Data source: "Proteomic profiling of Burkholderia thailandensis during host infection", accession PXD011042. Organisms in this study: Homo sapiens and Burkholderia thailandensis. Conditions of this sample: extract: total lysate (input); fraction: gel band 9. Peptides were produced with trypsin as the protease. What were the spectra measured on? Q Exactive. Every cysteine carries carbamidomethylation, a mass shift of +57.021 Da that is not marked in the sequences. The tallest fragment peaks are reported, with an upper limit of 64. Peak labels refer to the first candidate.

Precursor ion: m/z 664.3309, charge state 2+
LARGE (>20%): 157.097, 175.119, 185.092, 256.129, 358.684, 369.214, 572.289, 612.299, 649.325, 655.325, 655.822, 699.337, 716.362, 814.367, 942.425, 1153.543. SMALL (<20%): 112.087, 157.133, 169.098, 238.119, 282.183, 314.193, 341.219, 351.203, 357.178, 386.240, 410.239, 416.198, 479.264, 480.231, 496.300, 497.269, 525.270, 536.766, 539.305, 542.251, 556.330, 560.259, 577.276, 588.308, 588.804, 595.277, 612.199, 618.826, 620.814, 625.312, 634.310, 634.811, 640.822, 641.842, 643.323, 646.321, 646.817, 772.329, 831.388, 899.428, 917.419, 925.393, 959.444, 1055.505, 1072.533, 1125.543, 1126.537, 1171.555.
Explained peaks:
ion	m/z
y5	716.36
p-NH3 2+	655.82
y5 2+	358.68
b6	612.30
p-H2O 2+	655.33
b3	256.13
y1	175.12
y9 2+	572.29
b2	185.09
y7-NH3	942.43
y5-NH3	699.34
a2	157.10
b4	369.21
b10	1153.54
y6-NH3	814.37
y4-NH3	539.31
b3-H2O	238.12
y8-NH3	1055.51
a4	341.22
internal-CPQR	542.25
y10 2+	620.81
y9-NH3	1126.54
b5	497.27
Imm-R-NH3	112.09
y8 2+	536.77
internal-PA	169.10
y7 2+	480.23
y6	831.39
internal-LQD	357.18
y4	556.33
b4-H2O	351.20
y8	1072.53
internal-PALQD	525.27
y6 2+	416.20
b5-H2O	479.26
internal-PALQ	410.24
internal-PAL	282.18
b10 2+	577.28
y7	959.44
b7	772.33
a10	1125.54
b6-NH3	595.28
y2-NH3	314.19
Proposed sequence: SPALQDCPQRR
ID confidence: very strong
Also possible: none found
PTMs: only the fixed ones
Mass error: +0.7 ppm
Bonds covered: 8 of 10
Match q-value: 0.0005
Species: Burkholderia thailandensis
Measured neutral mass: 1326.647 Da